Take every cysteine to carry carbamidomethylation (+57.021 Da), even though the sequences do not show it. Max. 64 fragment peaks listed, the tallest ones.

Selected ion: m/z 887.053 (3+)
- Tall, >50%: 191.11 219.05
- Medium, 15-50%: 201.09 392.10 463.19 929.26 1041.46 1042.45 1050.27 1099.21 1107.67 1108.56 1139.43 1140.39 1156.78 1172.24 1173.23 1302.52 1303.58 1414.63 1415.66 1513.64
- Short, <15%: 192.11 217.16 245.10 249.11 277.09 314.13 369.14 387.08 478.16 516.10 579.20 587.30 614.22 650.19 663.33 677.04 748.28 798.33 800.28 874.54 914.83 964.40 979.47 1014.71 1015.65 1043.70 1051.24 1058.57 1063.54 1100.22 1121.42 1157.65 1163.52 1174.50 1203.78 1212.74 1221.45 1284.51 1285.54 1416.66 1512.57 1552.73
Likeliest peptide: AFEDAAEEFHPYIPFFATFDS[+79.9663]K
Estimated confidence: 95%
Formula: C124H164N25O39P | Organism: Homo sapiens | Order taken from the database: A1-F2, A6-H10, P11-I13, P14-F16, A17-D20, S21-K22
Peak assignments: 191.11 (a2); 201.09 (b2-H2O); 219.05 (b2); 314.13 (y2); 463.19 (b4); 478.16 (y4-H3PO4); 579.20 (y5-H3PO4); 587.30 (b6-H2O); 748.28 (y6); 1014.71 (y17-H3PO4^2); 1041.46 (y9-H3PO4); 1050.27 (y18-H3PO4^2); 1063.54 (y17^2); 1099.21 (y18^2); 1107.67 (y19-H3PO4^2); 1139.43 (y9); 1156.78 (y19^2); 1172.24 (y20-H3PO4^2); 1221.45 (y20^2); 1512.57 (y12)

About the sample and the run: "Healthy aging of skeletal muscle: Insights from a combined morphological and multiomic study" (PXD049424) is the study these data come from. The biological material was derived from Homo sapiens. Experimental condition: material: skeletal muscle biopsy; clinical group: healthy (no neuromuscular disorder); extract: whole tissue protein lysate, tryptic digest. The digestion used trypsin. The spectra come from Orbitrap Fusion Lumos, and fragmentation was by HCD. Fragment m/z values are accurate only to about 0.5.